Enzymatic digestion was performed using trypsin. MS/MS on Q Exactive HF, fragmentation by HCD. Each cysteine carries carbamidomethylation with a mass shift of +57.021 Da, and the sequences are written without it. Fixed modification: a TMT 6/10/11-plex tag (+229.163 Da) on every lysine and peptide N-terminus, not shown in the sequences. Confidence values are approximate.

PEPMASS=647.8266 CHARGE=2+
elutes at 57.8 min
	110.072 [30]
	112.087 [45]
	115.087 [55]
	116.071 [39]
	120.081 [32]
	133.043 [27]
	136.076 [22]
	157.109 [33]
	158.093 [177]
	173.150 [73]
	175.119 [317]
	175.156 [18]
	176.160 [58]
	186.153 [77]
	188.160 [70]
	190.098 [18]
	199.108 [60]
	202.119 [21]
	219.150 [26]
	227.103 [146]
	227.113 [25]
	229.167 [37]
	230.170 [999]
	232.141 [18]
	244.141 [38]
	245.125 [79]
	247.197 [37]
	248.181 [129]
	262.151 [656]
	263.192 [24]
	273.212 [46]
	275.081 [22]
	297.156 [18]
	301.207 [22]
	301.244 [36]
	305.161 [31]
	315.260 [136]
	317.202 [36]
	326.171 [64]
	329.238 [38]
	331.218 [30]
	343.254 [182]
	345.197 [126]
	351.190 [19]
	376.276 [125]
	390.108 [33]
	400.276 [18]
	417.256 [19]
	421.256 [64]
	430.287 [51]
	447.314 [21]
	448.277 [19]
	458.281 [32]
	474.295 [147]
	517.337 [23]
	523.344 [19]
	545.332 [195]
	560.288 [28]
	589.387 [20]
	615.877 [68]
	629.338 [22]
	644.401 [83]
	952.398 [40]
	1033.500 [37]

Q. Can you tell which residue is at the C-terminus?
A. Arginine, written R.

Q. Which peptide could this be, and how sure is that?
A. IMAVCNDSR
Confidence: 99%
Close rivals: none in contention

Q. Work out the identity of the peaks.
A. whole tag at 230.170; y(2) at 262.151; y(1) at 175.119; b(3) at 545.332; b(1) at 343.254; y(1)-NH3 at 158.093; b(2) at 474.295; a(1) at 315.260; b(4) at 644.401; y(2)-NH3 at 245.125; imm(R-NH3) at 112.087; y(8) at 952.398; y(2)-H2O at 244.141; b(7) at 1033.500; y(1)-H2O at 157.109; CND internal at 390.108; imm(C(cam)) at 133.043; a(3) at 517.337; CN internal at 275.081

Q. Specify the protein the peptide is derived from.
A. Pyruvate kinase (EHUX00137_LOCUS46389, A0A7S3X5L6), residues 431 to 439 (other genes whose proteins hold it: 1).